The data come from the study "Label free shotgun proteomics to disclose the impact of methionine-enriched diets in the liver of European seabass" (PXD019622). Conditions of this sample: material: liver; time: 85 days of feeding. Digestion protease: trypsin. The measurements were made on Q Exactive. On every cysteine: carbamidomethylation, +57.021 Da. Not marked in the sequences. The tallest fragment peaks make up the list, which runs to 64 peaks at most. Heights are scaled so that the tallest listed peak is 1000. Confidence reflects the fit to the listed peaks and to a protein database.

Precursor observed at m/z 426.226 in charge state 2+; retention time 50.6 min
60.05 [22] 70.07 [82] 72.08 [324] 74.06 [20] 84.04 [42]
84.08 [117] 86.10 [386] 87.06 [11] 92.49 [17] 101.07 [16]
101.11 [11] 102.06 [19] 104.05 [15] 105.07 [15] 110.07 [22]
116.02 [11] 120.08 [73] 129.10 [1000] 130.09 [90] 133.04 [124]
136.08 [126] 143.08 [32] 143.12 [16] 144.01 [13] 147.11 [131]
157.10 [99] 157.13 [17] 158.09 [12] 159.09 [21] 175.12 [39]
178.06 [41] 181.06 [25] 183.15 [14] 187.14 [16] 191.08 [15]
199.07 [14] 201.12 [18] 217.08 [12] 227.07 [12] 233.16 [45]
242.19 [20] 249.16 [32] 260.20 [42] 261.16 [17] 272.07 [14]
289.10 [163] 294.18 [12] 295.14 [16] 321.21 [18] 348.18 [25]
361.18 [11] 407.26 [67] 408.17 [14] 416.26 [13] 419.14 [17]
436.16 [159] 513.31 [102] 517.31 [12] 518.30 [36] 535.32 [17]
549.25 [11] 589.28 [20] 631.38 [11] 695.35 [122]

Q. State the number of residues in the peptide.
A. Peptide length = 7 residues.

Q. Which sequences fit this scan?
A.
  GVCQFLK (high)

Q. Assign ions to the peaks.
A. 72.08 [Imm-V], 84.04 [Imm-Q-NH3], 84.08 [Imm-K-NH3], 86.10 [Imm-L/I], 101.07 [Imm-Q], 101.11 [Imm-K], 120.08 [Imm-F], 129.10 [a2], 130.09 [y1-NH3], 133.04 [Imm-C(cam)], 147.11 [y1], 157.10 [b2], 233.16 [internal FL-CO], 242.19 [y2-H2O], 260.20 [y2], 261.16 [internal FL], 289.10 [internal CQ], 348.18 [y5^2+], 407.26 [y3], 436.16 [internal CQF], 517.31 [y4-H2O], 518.30 [y4-NH3], 535.32 [y4], 549.25 [internal CQFL], 695.35 [y5]

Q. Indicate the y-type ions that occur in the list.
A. y1, y2, y3, y4 and y5.

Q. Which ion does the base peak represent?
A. m/z 129.10 is assigned as a2, that is, the first 2 residues (GV), charge 1+, minus CO.

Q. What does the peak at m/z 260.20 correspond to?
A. The identity of the m/z 260.20 peak is y2: the last 2 residues (LK), charge 1+.

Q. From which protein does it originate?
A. Dolichyl-diphosphooligosaccharide--protein glycosyltransferase subunit 2 (rpn2, A0A8C4FDG4), residues 84 to 90.